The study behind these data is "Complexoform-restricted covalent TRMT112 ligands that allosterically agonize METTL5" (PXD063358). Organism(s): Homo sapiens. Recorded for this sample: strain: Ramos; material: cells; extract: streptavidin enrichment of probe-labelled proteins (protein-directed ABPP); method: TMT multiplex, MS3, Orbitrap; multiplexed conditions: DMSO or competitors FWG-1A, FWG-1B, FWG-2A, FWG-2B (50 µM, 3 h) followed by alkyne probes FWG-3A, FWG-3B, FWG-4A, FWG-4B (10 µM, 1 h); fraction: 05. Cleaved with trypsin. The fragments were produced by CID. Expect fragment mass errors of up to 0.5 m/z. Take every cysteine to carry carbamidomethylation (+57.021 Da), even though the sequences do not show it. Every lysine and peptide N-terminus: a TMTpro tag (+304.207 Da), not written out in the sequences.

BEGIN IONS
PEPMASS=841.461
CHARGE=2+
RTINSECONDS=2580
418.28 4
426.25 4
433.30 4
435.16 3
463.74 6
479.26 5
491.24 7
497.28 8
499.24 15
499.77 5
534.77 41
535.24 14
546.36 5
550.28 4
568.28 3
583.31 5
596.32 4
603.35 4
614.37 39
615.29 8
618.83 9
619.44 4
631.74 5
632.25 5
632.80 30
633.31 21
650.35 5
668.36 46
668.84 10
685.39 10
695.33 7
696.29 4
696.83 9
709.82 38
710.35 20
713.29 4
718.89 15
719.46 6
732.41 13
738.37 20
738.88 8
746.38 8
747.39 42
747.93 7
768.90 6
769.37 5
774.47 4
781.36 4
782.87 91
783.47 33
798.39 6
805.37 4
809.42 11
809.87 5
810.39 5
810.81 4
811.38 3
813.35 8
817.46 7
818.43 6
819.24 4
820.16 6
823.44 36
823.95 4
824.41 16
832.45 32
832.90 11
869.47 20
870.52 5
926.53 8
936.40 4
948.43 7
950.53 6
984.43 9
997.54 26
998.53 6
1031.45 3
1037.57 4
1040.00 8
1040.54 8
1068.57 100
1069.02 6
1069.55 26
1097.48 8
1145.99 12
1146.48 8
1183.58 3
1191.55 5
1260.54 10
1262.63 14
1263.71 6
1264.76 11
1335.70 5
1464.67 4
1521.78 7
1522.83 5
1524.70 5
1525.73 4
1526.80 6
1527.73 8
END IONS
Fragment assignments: 418.28 y(5) | 614.37 y(7) | 685.39 y(8) | 813.35 y(10) | 950.53 y(11) | 433.30 b(1) | 546.36 b(2) | 603.35 b(3) | 732.41 b(4) | 869.47 b(5) | 926.53 b(6) | 997.54 b(7) | 1068.57 b(8) | 534.77 b(8)++ | 1264.76 b(10) | 632.80 b(10)++ | 1335.70 b(11) | 668.36 b(11)++ | 718.89 b(12)++ | 747.39 b(13)++ | 782.87 b(14)++ | 596.32 y(7)-H2O | 738.37 y(9)-H2O | 1040.54 a(8) | 499.24 y(6)-H2O or b(7)++ | 832.45 parent-H2O++ | 615.29 y(7) 13C | 870.52 b(5) 13C | 998.53 b(7) 13C
First choice: QLGEHGAAPVATGAV [almost certain, 99%]
Mods: only the fixed ones | Chemical formula: C67[13C]7H121N19[15N]2O23 | Matched intensity: 52% | Bonds covered: 13 of 14 | Neutral mass: 1680.907 Da